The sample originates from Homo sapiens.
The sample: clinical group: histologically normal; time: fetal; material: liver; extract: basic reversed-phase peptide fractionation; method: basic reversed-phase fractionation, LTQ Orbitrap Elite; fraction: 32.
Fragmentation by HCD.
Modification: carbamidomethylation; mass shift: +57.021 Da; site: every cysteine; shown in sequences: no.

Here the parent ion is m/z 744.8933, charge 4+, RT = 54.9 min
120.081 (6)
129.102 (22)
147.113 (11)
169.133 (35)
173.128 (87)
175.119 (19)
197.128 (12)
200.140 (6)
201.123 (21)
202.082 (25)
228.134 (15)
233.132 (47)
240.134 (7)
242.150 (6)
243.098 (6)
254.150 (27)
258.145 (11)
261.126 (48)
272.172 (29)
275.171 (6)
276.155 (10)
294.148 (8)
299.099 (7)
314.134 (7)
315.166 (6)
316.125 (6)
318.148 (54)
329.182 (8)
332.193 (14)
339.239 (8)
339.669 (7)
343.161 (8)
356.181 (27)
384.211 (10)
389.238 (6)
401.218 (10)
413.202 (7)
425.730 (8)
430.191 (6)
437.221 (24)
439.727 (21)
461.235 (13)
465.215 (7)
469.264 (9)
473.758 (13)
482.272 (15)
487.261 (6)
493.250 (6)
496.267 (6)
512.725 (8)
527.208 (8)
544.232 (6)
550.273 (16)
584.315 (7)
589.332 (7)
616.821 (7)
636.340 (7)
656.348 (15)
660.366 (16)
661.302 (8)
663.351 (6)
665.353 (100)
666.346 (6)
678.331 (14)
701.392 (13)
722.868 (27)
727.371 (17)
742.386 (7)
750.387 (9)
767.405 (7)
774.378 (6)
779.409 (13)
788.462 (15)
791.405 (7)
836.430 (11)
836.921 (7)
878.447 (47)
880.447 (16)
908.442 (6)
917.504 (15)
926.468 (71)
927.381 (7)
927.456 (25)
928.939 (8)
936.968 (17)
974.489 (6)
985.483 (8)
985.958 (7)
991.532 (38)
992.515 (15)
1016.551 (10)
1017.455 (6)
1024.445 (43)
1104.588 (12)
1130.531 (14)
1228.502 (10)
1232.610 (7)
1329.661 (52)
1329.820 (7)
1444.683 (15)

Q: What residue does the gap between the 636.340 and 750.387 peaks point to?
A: Observed difference: 114.047. Matching residue: asparagine (N). Residue mass: 114.043.

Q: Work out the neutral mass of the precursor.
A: 2975.544 Da, obtained as 4 × (m/z − 1.00728).

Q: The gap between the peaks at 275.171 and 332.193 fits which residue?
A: Observed difference: 57.022. Matching residue: glycine (G). Residue mass: 57.021.

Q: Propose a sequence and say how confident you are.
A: SLQGLHNQLLNSNLDPSEVEKAKEGQK [near certain]

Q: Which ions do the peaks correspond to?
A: 129.102: y1-H2O, 147.113: y1, 173.128: a2, 201.123: b2, 258.145: y2-NH3, 275.171: y2, 314.134: PSE internal, 315.166: y3-NH3, 316.125: NSN internal, 329.182: b3, 332.193: y3, 343.161: NLD internal, 413.202: LDPS internal, 430.191: SNLD internal, 439.727: b8(2+), 461.235: y4, 487.261: b9-H2O(2+), 493.250: LHNQ internal, 496.267: b9(2+), 589.332: y5, 616.821: y11(2+), 636.340: b6, 656.348: y12-H2O(2+), 660.366: y6, 665.353: y12(2+), 722.868: y13(2+), 750.387: b7, 779.409: y14(2+), 788.462: y7, 836.430: y15(2+), 878.447: b8, 917.504: y8, 936.968: y17(2+), 991.532: b9

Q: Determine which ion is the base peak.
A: The ion y12(2+) accounts for m/z 665.353: the last 12 residues (PSEVEKAKEGQK), charge 2+.